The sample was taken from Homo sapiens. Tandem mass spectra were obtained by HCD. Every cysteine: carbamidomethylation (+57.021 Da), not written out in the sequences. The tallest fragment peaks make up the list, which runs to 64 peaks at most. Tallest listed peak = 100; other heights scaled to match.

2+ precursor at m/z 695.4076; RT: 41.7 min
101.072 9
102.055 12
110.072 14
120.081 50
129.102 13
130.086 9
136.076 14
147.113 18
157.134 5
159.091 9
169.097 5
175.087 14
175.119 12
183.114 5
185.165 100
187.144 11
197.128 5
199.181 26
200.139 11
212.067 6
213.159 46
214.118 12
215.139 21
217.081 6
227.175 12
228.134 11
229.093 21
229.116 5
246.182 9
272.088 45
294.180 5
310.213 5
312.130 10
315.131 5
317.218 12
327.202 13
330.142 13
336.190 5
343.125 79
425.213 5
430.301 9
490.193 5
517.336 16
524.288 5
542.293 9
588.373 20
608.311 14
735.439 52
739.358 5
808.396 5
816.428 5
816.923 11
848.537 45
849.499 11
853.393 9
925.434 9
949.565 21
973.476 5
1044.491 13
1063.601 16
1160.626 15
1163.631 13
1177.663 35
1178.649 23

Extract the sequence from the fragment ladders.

A precursor at m/z 695.4076 with charge 2+ means a neutral mass of 1388.801 Da.

y ladder, read from the C-terminal end, beginning with water plus a proton (19.018):
y1 147.113: +128.095 = K
y2 246.182: +99.069 = V
y3 317.218: +71.036 = A
y4 430.301: +113.083 = L/I
y5 517.336: +87.035 = S
y6 588.373: +71.037 = A
y7 735.439: +147.066 = F
y9 949.565: +214.126 = a gap that could be L/I + T
y10 1063.601: +114.036 = N
y11 1177.663: +114.062 = N
Final y -> MH+: 212.14 = a gap that could be L/I + V

Beginning at a proton (1.007), read the b ions from the N-terminus:
b2 213.159: +212.152 = a gap that could be L/I + V
b3 327.202: +114.043 = N
b5 542.293: +215.091 = a gap that could be N + T, or Q + S

b 542.293 plus y 949.565 differs from the neutral mass plus two protons by 101.04 = T
b 542.293 plus y 735.439 differs from the neutral mass plus two protons by 113.08 = L/I

The steps fix [212.152 Da]NNTLFASLAVK, where a mass stands for residues that they leave open. L is written for L/I.

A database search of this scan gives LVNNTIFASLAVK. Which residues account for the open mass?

The gap of 212.152 is LV, calculated 212.152.
Calculated mass 1388.803 Da; observed 1388.801 Da.

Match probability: 0.99
Interpreted peaks: Imm-F 120.081 | y1-H2O 129.102 | y1-NH3 130.086 | y1 147.113 | a2 185.165 | int. TI-CO 187.144 | int. TI-H2O 197.128 | b2 213.159 | int. VN 214.118 | int. TI 215.139 | int. NN 229.093 | y2 246.182 | int. NNT-H2O 312.130 | y3 317.218 | b3 327.202 | int. NNT 330.142 | y4 430.301 | y5 517.336 | b5-H2O 524.288 | b5 542.293 | y6 588.373 | y7 735.439 | y9 949.565 | y10 1063.601 | y11-NH3 1160.626 | y11 1177.663